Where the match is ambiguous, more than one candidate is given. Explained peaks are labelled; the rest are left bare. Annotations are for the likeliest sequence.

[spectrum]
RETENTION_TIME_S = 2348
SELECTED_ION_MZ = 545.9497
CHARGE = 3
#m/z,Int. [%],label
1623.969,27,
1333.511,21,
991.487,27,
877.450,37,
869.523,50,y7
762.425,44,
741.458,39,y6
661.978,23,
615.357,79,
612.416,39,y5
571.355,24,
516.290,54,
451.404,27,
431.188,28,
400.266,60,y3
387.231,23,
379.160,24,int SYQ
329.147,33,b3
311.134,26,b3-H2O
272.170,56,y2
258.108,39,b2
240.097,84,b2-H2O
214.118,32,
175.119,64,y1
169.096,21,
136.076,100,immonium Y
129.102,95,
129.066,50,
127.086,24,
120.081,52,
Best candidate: EQASTSYQELVKPR (confidence 99%)
PTMs: none; Calculated monoisotopic mass: 1634.8264 Da; Intensity explained: 47%; Cleavages seen: 8 of 13; Order not shown by the fragments: E1-Q2, S4-Y7, L10-V11
Likely interfering peptide: VNDFVNVQR, 2+, precursor 545.79. Ions: 214.12 b2, 516.29 y4, 615.36 y5, 762.43 y6, 877.45 y7, 991.49 y8

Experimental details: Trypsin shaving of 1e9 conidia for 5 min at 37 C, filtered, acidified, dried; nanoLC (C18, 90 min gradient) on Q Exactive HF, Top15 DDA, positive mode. Sample conditions: material: conidial surface peptides (trypsin shaving); medium: potato dextrose agar. Digested with trypsin. The mass spectrometer was Q Exactive HF.